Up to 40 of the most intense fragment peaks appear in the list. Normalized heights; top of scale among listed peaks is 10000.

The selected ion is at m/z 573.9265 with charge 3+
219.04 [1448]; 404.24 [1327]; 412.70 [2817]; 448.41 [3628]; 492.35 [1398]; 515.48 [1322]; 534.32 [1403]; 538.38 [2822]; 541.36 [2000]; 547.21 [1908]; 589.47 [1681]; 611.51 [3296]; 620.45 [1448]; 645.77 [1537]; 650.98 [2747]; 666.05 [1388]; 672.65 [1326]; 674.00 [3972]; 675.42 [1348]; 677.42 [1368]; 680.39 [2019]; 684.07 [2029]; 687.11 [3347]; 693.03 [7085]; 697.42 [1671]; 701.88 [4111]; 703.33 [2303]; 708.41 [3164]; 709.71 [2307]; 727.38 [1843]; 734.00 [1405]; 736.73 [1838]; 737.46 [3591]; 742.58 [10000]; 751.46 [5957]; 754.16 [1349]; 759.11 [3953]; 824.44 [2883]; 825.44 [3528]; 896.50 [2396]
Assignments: y6 at 680.39, y7 +G at 737.46, y8 +S at 824.44, y8 2+ at 412.70, y9 2+ +A at 448.41, y11 2+ +TA at 534.32, y13 2+ +GD at 620.45, y14 2+ +Y at 701.88, y15 2+ +V at 751.46, b2 +FA at 219.04, b5 +VYG at 538.38, b8 +DTA at 825.44, b9 +A at 896.50, b10 2+ +S at 492.35, b14 2+ at 708.41, b15 2+ +T at 759.11
ID: FAVYGDTAASGNNM[+15.9949]TGK
P(correct): 0.99
Modified residues: oxidation on M14
Theoretical neutral mass: 1718.7570 Da
Precursor mass error: +0.4 ppm
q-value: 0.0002
Protein's organism: Gallus gallus
Residues the ladder does not order: F1-A2, T7-A8, N12-M14, G16-K17

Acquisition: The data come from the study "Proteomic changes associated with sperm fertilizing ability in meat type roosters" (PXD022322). Sample organism: Gallus gallus. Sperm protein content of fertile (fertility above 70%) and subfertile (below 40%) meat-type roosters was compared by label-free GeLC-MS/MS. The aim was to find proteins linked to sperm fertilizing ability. The sample: material: spermatozoa. Digested with trypsin. The data come from LTQ Orbitrap Velos. Fragment tolerance: 0.5 m/z.